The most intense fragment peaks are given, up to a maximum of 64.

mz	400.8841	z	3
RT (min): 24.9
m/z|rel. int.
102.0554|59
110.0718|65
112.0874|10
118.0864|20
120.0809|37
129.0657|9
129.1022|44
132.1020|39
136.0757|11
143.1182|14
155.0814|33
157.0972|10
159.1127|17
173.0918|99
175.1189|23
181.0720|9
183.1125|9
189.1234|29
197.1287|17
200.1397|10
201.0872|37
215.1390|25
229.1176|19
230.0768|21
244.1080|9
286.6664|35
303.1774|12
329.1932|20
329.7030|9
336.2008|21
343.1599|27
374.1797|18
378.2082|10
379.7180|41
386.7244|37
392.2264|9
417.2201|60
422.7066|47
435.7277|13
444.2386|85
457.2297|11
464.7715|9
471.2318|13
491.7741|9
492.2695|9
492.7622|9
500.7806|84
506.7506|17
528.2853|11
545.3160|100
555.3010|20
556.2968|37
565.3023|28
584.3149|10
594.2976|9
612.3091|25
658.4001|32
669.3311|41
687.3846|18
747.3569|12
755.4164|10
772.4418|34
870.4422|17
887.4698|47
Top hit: AEIDNIKNQR, 0.99
Modifications: none
Elemental formula: C49H85N17O18
Calculated monoisotopic mass: 1199.6258 Da
Bond coverage: 9 of 9
Source protein: Keratin, type II cytoskeletal 7 (KRT7, P08729)
Neutral mass: 1199.630 Da
Stretches of unproven order: none
Assignments: 102.0554 (Imm-E), 112.0874 (Imm-R-17), 173.0918 (a2), 175.1189 (y1), 201.0872 (b2), 229.1176 (int(ID)), 230.0768 (int(DN)), 303.1774 (y2), 329.7030 (y5(2+)), 343.1599 (int(IDN)), 378.2082 (y6-17(2+)), 386.7244 (y6(2+)), 417.2201 (y3), 435.7277 (y7-17(2+)), 444.2386 (y7(2+)), 491.7741 (y8-18(2+)), 492.2695 (y8-17(2+)), 500.7806 (y8(2+)), 528.2853 (y4-17), 545.3160 (y4), 556.2968 (y9-18(2+)), 565.3023 (y9(2+)), 658.4001 (y5), 755.4164 (y6-17), 772.4418 (y6), 870.4422 (y7-17), 887.4698 (y7)

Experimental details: Species of origin: Homo sapiens. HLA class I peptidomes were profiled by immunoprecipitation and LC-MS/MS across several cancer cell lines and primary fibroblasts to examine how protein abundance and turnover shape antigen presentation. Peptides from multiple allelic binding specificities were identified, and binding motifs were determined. Sample details: strain: HCC1937; material: cells; extract: HLA class I bound peptides (immunoprecipitation); method: Q Exactive. How were the ions fragmented? By HCD.